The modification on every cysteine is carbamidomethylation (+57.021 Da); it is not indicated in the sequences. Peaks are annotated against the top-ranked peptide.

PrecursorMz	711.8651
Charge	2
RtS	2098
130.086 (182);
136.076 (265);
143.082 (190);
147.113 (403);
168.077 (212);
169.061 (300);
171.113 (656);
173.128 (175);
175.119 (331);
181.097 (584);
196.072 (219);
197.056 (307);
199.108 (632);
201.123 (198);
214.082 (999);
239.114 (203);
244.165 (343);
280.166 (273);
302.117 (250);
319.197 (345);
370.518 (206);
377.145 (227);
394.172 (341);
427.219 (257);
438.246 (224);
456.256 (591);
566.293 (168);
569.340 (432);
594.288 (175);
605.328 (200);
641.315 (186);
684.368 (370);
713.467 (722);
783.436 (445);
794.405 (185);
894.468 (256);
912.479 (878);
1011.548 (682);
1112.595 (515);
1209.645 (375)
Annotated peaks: 130.086 is y1-NH3 | 147.113 is y1 | 171.113 is int(PT-CO) | 181.097 is int(PT-H2O) | 196.072 is b2-H2O | 197.056 is b2-NH3 | 199.108 is int(PT) | 201.123 is y2-NH3 | 214.082 is b2 | 239.114 is int(HT) | 319.197 is y3 | 394.172 is b4-H2O | 427.219 is int(PTVE) | 438.246 is y4-H2O | 456.256 is y4 | 569.340 is y5 | 594.288 is b11-H2O++ | 605.328 is y11++ | 641.315 is int(PTVEVD) | 684.368 is y6 | 783.436 is y7 | 894.468 is y8-H2O | 912.479 is y8 | 1011.548 is y9 | 1112.595 is y10 | 1209.645 is y11
What it could be:
  (ac)-GNPTVEVDLHTAK (prob. 0.99)
Mods: acetylation on the N-terminus | Molecular formula: C61H99N17O22 | Calculated mass: 1421.7151 Da | Matched intensity: 73% | Protein match: Beta-enolase (ENO3, P13929) | Measured neutral mass: 1421.716 Da | Stretches of unproven order: G1-N2, T11-A12

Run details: The sample derives from Homo sapiens. Recorded for this sample: clinical group: histologically normal; time: fetal; material: heart; extract: SDS-PAGE gel protein fractionation; method: gel fractionation, LTQ Orbitrap Velos; fraction: 16. The peptides result from digestion with trypsin. Precursor fragmentation: HCD.